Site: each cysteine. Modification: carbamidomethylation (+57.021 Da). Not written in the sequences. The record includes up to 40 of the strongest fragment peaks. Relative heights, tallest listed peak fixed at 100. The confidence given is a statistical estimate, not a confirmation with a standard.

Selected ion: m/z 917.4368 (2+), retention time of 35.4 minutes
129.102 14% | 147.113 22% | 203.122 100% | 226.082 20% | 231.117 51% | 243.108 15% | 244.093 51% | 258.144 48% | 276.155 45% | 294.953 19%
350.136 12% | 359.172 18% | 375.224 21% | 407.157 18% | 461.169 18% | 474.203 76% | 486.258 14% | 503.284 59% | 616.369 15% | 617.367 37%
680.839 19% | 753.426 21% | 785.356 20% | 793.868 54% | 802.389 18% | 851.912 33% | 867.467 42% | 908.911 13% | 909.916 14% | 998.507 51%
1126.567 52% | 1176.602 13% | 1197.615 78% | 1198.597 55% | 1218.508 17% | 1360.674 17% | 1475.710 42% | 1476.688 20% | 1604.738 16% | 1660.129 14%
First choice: MVQDYAQMNHIQVEK
Match probability: 0.99
Molecular formula: C78H124N22O25S2
Monoisotopic mass: 1832.8549 Da
Matched intensity: 80%
Species: Homo sapiens
Fragment annotation:
- y1-H2O, 129.102
- y1, 147.113
- a2, 203.122
- b2, 231.117
- int(QD), 244.093
- y2-H2O, 258.144
- y2, 276.155
- int(DYA), 350.136
- b3, 359.172
- y3, 375.224
- int(QDY), 407.157
- b4, 474.203
- y4-NH3, 486.258
- y4, 503.284
- y5, 616.369
- y11²⁺, 680.839
- y6, 753.426
- y13-NH3²⁺, 793.868
- y13²⁺, 802.389
- y14²⁺, 851.912
- y7, 867.467
- parent-NH3²⁺, 908.911
- y8, 998.507
- y9, 1126.567
- y10, 1197.615
- b10, 1218.508
- y11, 1360.674
- y12, 1475.710

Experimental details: Taxon: Homo sapiens. Which fragmentation method? HCD.